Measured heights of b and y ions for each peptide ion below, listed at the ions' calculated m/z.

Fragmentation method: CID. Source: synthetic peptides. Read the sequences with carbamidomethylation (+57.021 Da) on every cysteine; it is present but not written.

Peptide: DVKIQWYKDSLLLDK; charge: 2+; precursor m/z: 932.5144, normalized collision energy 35
1) [875.001, 100] "y14^2+"
2) [859.462, 65] "b14^2+"
3) [825.467, 55] "y13^2+"
4) [688.424, 34] "y6"
5) [803.451, 27] "y7"
6) [456.282, 17] "b4"
7) [761.419, 17] "y12^2+"
8) [801.948, 14] "b13^2+"
9) [488.308, 13] "y4"
10) [770.420, 13] "b6"
11) [584.340, 11] "b5"
12) [375.224, 9] "y3"
13) [745.406, 8] "b12^2+"
14) [601.392, 6] "y5"
15) [640.848, 6] "y10^2+"
16) [704.877, 5] "y11^2+"
17) [343.198, 2] "b3"

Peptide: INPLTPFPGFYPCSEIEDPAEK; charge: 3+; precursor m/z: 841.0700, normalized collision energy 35
1) [637.782, 100] "y11^2+"
2) [1274.557, 22] "y11"
3) [444.245, 17] "y4"
4) [688.315, 16] "y6"
5) [801.399, 16] "y7"
6) [869.885, 15] "y15^2+"
7) [991.946, 13] "y17^2+"
8) [719.314, 12] "y12^2+"
9) [1147.538, 11] "y20^2+"
10) [559.272, 10] "y5"
11) [943.419, 9] "y16^2+"
12) [1017.474, 8] "y9"
13) [821.359, 7] "y14^2+"
14) [1042.469, 7] "y18^2+"
15) [880.493, 4] "b8"
16) [930.441, 4] "y8"
17) [783.440, 3] "b7"
18) [792.848, 3] "y13^2+"
19) [1177.504, 3] "y10"
20) [1247.646, 3] "b11"
21) [539.319, 2] "b5"
22) [937.514, 2] "b9"
23) [1099.012, 2] "y19^2+"
24) [1084.583, 1] "b10"

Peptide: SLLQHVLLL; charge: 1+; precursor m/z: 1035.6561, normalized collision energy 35
1) [904.561, 100] "b8"
2) [791.477, 50] "b7"
3) [678.393, 44] "b6"
4) [579.325, 9] "b5"
5) [594.397, 4] "y5"
6) [722.456, 2] "y6"
7) [835.540, 2] "y7"

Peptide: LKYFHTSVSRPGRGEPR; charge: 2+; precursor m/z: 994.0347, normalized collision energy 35
1) [976.525, 100] "b8"
2) [906.979, 50] "b16^2+"
3) [858.452, 47] "b15^2+"
4) [1219.658, 16] "b10"
5) [1715.898, 16] "b15"
6) [768.411, 12] "y7"
7) [458.236, 9] "y4"
8) [1586.855, 9] "b14"
9) [689.377, 6] "b5"
10) [765.420, 6] "b13^2+"
11) [790.425, 6] "b6"
12) [937.493, 6] "y16^2+"
13) [1529.833, 6] "b13"
14) [791.914, 3] "y14^2+"
15) [924.512, 3] "y8"

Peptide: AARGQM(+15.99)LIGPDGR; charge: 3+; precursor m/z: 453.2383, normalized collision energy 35
1) [429.237, 100] "b8^2+"
2) [501.242, 93] "y5"
3) [444.220, 46] "y4"
4) [372.695, 32] "b7^2+"
5) [501.755, 20] "y9^2+"
6) [614.326, 18] "y6"
7) [744.382, 11] "b7"
8) [364.208, 8] "y7^2+"
9) [251.124, 7] "y5^2+"
10) [307.666, 6] "y6^2+"
11) [222.614, 4] "y4^2+"
12) [232.140, 3] "y2"
13) [316.153, 3] "b6^2+"
14) [563.787, 3] "b11^2+"
15) [857.466, 3] "b8"
16) [347.167, 2] "y3"
17) [437.726, 2] "y8^2+"
18) [631.298, 2] "b6"
19) [727.410, 2] "y7"
20) [608.317, 1] "y11^2+"
21) [914.488, 1] "b9"

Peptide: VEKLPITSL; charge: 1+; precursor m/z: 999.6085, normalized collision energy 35
1) [530.318, 100] "y5"
2) [868.514, 63] "b8"
3) [771.497, 31] "y7"
4) [470.297, 29] "b4"
5) [781.482, 29] "b7"
6) [643.403, 26] "y6"
7) [680.434, 25] "b6"
8) [900.540, 9] "y8"
9) [320.182, 6] "y3"
10) [357.213, 4] "b3"
11) [567.350, 4] "b5"

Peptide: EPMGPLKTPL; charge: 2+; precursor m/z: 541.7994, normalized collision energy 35
1) [229.155, 100] "y2"
2) [458.297, 39] "y4"
3) [330.202, 28] "y3"
4) [428.752, 20] "y8^2+"
5) [668.434, 14] "y6"
6) [725.456, 11] "y7"
7) [854.444, 8] "b8"
8) [334.721, 7] "y6^2+"
9) [476.252, 7] "b9^2+"
10) [477.278, 5] "y9^2+"
11) [753.396, 4] "b7"
12) [286.194, 3] "y5^2+"
13) [427.726, 3] "b8^2+"
14) [512.217, 3] "b5"
15) [856.496, 3] "y8"
16) [227.103, 1] "b2"
17) [571.381, 1] "y5"

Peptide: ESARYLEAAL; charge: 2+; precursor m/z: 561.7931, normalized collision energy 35
1) [496.246, 100] "b9^2+"
2) [460.727, 27] "b8^2+"
3) [920.447, 14] "b8"
4) [720.367, 12] "b6"
5) [991.484, 9] "b9"
6) [849.410, 8] "b7"
7) [203.139, 7] "y2"
8) [403.219, 6] "y4"
9) [274.176, 5] "y3"
10) [835.467, 4] "y7"
11) [444.220, 3] "b4"
12) [516.303, 3] "y5"
13) [679.366, 3] "y6"
14) [288.119, 2] "b3"
15) [418.237, 2] "y7^2+"
16) [425.209, 2] "b7^2+"
17) [497.272, 2] "y9^2+"
18) [607.283, 1] "b5"